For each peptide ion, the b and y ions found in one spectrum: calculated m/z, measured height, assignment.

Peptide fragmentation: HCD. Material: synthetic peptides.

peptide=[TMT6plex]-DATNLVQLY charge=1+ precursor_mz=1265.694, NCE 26
345.20	5	b1
416.23	5	b2
423.22	1	y3
517.28	8	b3
631.32	20	b4
744.41	60	b5
843.48	100	b6
971.54	85	b7
1084.62	73	b8

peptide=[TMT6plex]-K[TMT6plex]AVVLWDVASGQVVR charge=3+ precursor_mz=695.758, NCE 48
175.12	44	y1
274.19	6	y2
294.22	33	b1++
329.74	78	b2++
373.26	4	y3
379.27	100	b3++
428.80	45	b4++
485.35	20	b5++
558.34	5	y5
578.39	2	b6++
587.43	20	b1
635.90	28	b7++
645.37	11	y6
658.47	20	b2
685.43	2	b8++
716.40	16	y7
757.53	17	b3
815.47	24	y8
856.60	10	b4
930.50	11	y9
969.69	3	b5
1116.58	5	y10
1229.66	4	y11
1270.79	1	b7
1328.73	2	y12

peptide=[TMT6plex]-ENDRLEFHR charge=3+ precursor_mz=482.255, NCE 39
175.12	100	y1
312.18	9	y2
359.21	9	b1
372.70	16	b4++
429.24	28	b5++
459.25	21	y3
473.26	13	b2
493.76	34	b6++
543.78	8	y8++
567.29	22	b7++
588.28	46	b3
635.82	25	b8++
701.37	18	y5

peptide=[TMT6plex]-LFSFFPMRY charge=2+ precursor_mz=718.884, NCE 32
182.08	3	y1
338.18	6	y2
343.25	70	b1
469.22	2	y3
490.32	28	b2
566.28	24	y4
577.35	31	b3
628.35	50	b8++
713.34	18	y5
724.42	85	b4
860.41	13	y6
871.49	100	b5
947.44	31	y7
968.54	2	b6
1094.51	66	y8
1099.58	14	b7

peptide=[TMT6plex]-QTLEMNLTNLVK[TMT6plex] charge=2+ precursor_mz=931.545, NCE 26
358.23	50	b1
376.28	100	y1
459.28	33	b2
475.34	33	y2
572.36	33	b3
701.40	33	b4
803.52	33	y5
832.44	17	b5
946.49	17	b6
1030.65	17	y7
1059.57	17	b7
1161.69	33	y8
1290.73	17	y9
1486.81	33	b11
1504.86	17	y11

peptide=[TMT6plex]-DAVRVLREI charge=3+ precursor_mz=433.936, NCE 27
336.21	33	b4++
345.20	67	b1
416.23	67	b2
478.31	100	y8++
629.40	33	y5

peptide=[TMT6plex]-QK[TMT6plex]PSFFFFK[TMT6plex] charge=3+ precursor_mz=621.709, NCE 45
120.08	100	Imm-F
358.23	98	b1
376.28	82	y1
450.29	39	b4++
523.34	87	y2
523.82	49	b5++
597.36	23	b6++
670.41	64	y3
670.89	9	b7++
715.49	29	b2
753.45	6	y8++
817.48	32	y4
899.57	8	b4
964.55	16	y5
1046.64	13	b5
1051.58	11	y6
1148.63	44	y7
1193.71	8	b6

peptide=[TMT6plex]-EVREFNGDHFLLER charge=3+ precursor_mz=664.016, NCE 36
175.12	71	y1
304.16	5	y2
307.69	6	b3++
359.21	14	b1
372.22	3	b4++
407.73	5	y6++
417.25	8	y3
458.28	6	b2
493.76	2	y8++
530.33	15	y4
588.80	100	b8++
657.33	52	b9++
677.40	19	y5
730.86	23	b10++
787.40	14	b11++
814.46	51	y6
816.42	17	y13++
843.94	6	b12++
890.49	3	b5
908.46	12	b13++
929.48	4	y7
986.51	8	y8
1100.55	6	y9
1176.58	7	b8
1247.62	4	y10
1376.66	3	y11

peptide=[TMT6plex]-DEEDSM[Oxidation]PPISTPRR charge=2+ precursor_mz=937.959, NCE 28
175.12	50	y1
345.20	14	b1
428.27	5	y3
474.24	11	b2
529.32	2	y4
579.31	7	y10++
603.28	16	b3
701.34	4	y12++
718.31	100	b4
765.86	55	y13++
805.34	7	b5
850.90	11	b13++
923.54	17	y8
952.38	13	b6
1157.61	27	y10
1272.64	3	y11